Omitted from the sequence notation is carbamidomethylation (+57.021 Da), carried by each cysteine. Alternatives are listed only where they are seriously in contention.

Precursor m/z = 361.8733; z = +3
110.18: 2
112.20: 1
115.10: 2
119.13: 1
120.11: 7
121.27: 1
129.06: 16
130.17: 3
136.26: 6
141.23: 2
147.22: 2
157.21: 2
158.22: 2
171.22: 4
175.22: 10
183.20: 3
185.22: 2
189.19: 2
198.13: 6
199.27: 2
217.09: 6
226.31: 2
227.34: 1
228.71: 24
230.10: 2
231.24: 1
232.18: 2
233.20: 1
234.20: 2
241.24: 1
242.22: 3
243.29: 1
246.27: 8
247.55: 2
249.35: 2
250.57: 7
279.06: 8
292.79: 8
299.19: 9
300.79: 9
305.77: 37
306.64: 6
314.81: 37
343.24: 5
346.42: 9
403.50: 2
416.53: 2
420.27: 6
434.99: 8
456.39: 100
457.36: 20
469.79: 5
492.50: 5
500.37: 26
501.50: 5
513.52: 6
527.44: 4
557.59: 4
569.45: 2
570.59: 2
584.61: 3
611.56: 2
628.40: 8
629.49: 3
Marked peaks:
y4+: 456.39
b4+: 343.24
a2+: 171.22
y1-H2O+ or b3++: 129.06
b5++ or y4++: 228.71
b7-H2O++ or y6-H2O++: 305.77
y6++ or b7++: 314.81
b7+ or y6+: 628.40
y4+ M+1: 457.36
Candidate: TPGSLGDPVLK (65%) or KHNFTPLAR (10%) or other (25%)
More than one sequence is compatible with the scan.
Precursor neutral mass: 1082.598 Da

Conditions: The protease here was trypsin. Expect fragment mass errors of up to 0.5 m/z.